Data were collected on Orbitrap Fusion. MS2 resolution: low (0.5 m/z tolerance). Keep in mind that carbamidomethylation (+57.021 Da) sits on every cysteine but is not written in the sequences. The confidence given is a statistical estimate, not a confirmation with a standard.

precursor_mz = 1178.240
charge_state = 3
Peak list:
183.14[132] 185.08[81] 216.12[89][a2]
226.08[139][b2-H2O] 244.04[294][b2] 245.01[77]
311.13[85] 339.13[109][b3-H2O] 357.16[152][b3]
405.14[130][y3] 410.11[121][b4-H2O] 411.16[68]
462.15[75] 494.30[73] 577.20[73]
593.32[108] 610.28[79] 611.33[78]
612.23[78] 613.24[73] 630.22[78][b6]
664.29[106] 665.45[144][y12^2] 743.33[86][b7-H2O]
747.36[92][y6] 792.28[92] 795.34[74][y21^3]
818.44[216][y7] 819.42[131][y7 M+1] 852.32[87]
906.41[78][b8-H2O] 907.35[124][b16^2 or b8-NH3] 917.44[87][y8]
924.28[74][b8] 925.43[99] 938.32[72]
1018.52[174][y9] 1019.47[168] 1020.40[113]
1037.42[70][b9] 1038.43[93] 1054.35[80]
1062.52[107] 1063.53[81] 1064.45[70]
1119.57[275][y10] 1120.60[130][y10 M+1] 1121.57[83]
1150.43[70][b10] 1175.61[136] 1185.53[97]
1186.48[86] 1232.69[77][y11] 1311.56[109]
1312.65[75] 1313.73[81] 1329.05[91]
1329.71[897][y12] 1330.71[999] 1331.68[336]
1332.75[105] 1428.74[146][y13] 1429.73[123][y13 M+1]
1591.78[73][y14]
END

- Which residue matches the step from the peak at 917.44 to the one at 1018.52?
  That is a gap of 101.08, so it matches threonine (T) (residue mass 101.05).

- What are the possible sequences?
  ENLASDMYLISQMDSDQYVPITTVANLDHIK[Label:13C(6)15N(2)] (prob. 0.99)

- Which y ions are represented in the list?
  y3, y6, y7, y8, y9, y10, y11, y12, y13, y14 and y21.

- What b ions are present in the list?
  b2, b3, b6, b8, b9 and b10.

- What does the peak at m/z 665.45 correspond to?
  m/z 665.45 is identified as y12^2, representing the last 12 residues (PITTVANLDHIK), charge 2+.